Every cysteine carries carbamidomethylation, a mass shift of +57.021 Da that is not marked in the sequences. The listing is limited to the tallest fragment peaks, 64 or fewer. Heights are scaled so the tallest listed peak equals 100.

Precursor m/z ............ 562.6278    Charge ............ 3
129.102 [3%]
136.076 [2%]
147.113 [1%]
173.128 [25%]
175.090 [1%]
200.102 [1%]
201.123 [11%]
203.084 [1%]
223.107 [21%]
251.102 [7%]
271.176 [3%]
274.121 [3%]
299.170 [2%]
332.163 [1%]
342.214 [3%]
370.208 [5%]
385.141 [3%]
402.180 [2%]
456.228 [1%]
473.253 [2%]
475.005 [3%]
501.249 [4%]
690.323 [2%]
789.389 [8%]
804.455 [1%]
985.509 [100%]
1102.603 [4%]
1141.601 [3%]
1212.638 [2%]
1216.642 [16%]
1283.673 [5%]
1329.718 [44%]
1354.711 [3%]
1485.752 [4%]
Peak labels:
- 147.113: y1+
- 690.323: y6+
- 789.389: y7+
- 985.509: y9+
- 1141.601: y11+
- 1212.638: y12+
- 1283.673: y13+
- 1354.711: y14+
- 1485.752: y15+
- 201.123: b2+
- 332.163: b3+
- 129.102: y1-H2O+
- 456.228: b5-H2O+
- 173.128: a2+
- 175.090: MA-CO internal
- 200.102: AAG internal
- 203.084: MA internal
- 274.121: MAA internal
- 299.170: AAGV internal
- 136.076: immonium Y
Best match: SIMAAAGVPVVEGYHGK (confidence 99%)
Formula: C75H120N20O22S; Calculated monoisotopic mass: 1684.8607 Da; Precursor error: +0.5 ppm; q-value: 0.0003; Protein: Methylcrotonoyl-CoA carboxylase subunit alpha, mitochondrial (Mccc1, Q99MR8); Taxon: Mus musculus; Order not shown by the fragments: S1-I2, G7-V8, P9-V10, E12-G16

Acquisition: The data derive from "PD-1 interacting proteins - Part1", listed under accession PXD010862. This sample is of Mus musculus origin. Experimental condition: material: CD4+ effector T cells; extract: Strep-Tactin affinity purification of PD-1 complexes. Digested with trypsin. Mass spectrometer used: Orbitrap Fusion Lumos. The peak lists were processed by MaxQuant, which moves fragments of known charge to their 1+ m/z.